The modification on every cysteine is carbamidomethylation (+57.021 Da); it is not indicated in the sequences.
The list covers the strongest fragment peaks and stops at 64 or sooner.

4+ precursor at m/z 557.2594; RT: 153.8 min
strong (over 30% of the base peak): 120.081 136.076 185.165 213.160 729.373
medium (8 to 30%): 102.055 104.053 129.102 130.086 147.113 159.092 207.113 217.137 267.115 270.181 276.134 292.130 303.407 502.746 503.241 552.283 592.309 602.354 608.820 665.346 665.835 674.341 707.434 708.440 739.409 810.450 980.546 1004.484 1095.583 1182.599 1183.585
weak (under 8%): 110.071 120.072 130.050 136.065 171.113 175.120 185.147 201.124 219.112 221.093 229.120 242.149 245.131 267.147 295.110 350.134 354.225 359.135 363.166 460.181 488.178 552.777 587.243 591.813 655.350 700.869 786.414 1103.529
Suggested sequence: WGDEVEYMLVSFDHENKK
Assignment confidence: high
Monoisotopic mass: 2225.0099 Da
Explained intensity: 43%
Bonds covered: 9 of 17
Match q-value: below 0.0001
Protein's organism: Homo sapiens
Observed mass: 2225.008 Da
Residues whose order the peaks leave open: W1-D3, E6-Y7, S11-D13, H14-K17
Fragment ions: 120.08 -> F immonium, 136.08 -> Y immonium, 147.11 -> y1, 665.35 -> y11-18(2+), 129.10 -> y1-18, 104.05 -> M immonium, 1004.48 -> y8, 552.28 -> y9(2+), 502.75 -> y8(2+), 130.09 -> y1-17, 102.06 -> E immonium, 608.82 -> y10(2+), 159.09 -> W immonium, 665.84 -> y11-17(2+), 674.34 -> y11(2+), 1103.53 -> y9, 350.13 -> SFD internal, 488.18 -> b4, 655.35 -> y5, 110.07 -> H immonium, 460.18 -> a4, 359.14 -> b3, 587.24 -> b5

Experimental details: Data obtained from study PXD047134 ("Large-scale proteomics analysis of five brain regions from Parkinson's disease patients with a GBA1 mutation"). Species: Homo sapiens. Non-targeted proteomics of post-mortem brain tissue from Parkinson's disease patients with a GBA1 mutation, idiopathic Parkinson's disease patients and matched controls. The study asks how protein levels and pathways differ between these groups across five brain regions. The sample: material: brain tissue; clinical group: idiopathic Parkinson's disease. Cleaved with trypsin. Mass spectrometer Q Exactive HF, fragmentation HCD.